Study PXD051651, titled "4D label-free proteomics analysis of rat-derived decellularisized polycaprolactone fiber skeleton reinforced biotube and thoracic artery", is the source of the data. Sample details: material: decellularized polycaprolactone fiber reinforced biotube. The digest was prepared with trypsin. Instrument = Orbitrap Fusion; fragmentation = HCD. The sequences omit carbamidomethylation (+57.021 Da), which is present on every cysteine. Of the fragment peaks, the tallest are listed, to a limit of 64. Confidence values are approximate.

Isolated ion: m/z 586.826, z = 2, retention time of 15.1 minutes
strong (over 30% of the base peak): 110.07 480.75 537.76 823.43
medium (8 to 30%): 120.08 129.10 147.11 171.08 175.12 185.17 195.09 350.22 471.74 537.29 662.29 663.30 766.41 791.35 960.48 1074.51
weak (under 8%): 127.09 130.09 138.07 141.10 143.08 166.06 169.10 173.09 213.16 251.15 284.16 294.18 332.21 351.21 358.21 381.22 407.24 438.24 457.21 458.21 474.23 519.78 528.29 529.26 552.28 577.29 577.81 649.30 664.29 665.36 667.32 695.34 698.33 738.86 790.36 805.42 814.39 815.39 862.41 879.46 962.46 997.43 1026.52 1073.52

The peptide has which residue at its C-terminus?
It is lysine (K).

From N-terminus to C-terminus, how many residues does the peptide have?
It has 11 residues.

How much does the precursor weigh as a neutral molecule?
Computed: 1171.637 Da. Method: (m/z − 1.00728) × 2.

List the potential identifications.
VLHGTINSGFK (confident)

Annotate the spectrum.
147.11 = y1, 294.18 = y2, 351.21 = y3, 438.24 = y4, 552.28 = y5, 665.36 = y6, 766.41 = y7, 823.43 = y8, 960.48 = y9, 480.75 = y9^2+, 537.29 = y10^2+, 213.16 = b2, 350.22 = b3, 407.24 = b4, 879.46 = b9, 1026.52 = b10, 129.10 = y1-18, 130.09 = y1-17, 471.74 = y9-18^2+, 528.29 = y10-18^2+, 332.21 = b3-18, 805.42 = b8-17, 185.17 = a2, 195.09 = internal HG, 251.15 = internal LH, 110.07 = Imm-H, 120.08 = Imm-F

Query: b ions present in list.
b2, b3, b4, b9 and b10.

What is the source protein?
C4b-binding protein alpha chain (C4bpa, Q63514), residues 209 to 219.

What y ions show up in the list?
y1, y2, y3, y4, y5, y6, y7, y8, y9 and y10.